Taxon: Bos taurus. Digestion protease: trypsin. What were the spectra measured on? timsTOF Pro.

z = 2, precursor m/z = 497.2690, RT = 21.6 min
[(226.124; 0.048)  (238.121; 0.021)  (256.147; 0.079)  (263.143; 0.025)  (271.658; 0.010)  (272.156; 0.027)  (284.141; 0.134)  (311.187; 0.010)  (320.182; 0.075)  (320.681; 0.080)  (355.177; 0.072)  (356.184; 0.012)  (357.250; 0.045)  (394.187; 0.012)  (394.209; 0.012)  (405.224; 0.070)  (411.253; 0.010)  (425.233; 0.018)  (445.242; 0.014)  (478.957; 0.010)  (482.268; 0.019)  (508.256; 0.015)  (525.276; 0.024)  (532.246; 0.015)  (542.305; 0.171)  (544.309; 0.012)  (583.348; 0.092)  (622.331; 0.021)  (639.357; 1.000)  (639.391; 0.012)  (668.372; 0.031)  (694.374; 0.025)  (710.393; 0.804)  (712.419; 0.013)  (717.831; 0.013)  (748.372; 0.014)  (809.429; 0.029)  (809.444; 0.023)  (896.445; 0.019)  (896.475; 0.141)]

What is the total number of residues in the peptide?
9 amino acid residues.

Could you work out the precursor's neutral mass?
First m/z − 1.00728, then × 2: 992.523 Da.

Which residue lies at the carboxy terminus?
R = arginine.

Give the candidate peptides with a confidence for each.
  PWAPPQAAR (confidence 99%)

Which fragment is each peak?
256.147 a2
263.143 y5-NH3(2+)
271.658 y5(2+)
284.141 b2
320.182 y6(2+)
355.177 b3
394.209 int(APPQ)
525.276 y5-NH3
542.305 y5
622.331 y6-NH3
639.357 y6
710.393 y7
748.372 b7
896.475 y8

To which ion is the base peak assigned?
Identity of m/z 639.357: y6 - the last 6 residues (PPQAAR), charge 1+.

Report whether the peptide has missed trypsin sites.
No.

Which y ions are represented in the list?
y5, y6, y7 and y8.